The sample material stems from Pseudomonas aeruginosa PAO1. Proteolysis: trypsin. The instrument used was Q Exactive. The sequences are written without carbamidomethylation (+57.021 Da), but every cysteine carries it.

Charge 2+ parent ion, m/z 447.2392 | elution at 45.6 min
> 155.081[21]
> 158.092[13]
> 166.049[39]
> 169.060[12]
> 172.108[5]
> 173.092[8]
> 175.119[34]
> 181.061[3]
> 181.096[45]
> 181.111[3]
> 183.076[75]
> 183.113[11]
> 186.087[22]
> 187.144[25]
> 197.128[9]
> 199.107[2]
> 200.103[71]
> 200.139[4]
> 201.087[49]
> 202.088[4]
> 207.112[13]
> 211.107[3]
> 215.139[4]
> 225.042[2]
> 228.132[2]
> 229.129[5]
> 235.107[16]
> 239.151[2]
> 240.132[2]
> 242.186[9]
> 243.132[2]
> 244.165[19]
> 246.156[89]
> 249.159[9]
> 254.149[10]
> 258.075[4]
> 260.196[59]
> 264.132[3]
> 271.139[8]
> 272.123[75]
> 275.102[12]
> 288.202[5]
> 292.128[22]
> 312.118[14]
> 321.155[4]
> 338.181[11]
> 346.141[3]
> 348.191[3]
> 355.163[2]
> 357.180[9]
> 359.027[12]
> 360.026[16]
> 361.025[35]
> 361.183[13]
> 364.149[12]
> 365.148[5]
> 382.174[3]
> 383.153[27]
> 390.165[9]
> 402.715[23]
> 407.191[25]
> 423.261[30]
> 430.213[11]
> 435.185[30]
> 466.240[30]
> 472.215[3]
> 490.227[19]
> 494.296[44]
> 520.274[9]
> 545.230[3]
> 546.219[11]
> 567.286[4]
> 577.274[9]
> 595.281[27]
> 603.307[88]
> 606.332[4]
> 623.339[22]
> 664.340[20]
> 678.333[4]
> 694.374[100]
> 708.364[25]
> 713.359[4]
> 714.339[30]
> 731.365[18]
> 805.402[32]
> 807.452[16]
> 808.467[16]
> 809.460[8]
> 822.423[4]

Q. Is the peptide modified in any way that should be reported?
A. None.

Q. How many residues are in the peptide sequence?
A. It contains 8 residues.

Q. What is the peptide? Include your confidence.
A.
- AQAEAYLK	almost certain

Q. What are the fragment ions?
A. a2 at 172.108 | b2-NH3 at 183.076 | b2 at 200.103 | y2-H2O at 242.186 | y2 at 260.196 | b3 at 271.139 | AEA internal at 272.123 | EAY-H2O internal at 346.141 | AYL internal at 348.191 | EAY internal at 364.149 | b4-H2O at 382.174 | b4-NH3 at 383.153 | y7-H2O++ at 402.715 | y3 at 423.261 | AEAY internal at 435.185 | y4 at 494.296 | y5 at 623.339 | y6 at 694.374 | y7-NH3 at 805.402
Probably mixed in: YQLEDAR, charge 2, m/z 447.72; its peaks: y1 at 175.119 | y2 at 246.156 | b2 at 292.128 | y3 at 361.183 | y4 at 490.227 | y5 at 603.307 | y6 at 731.365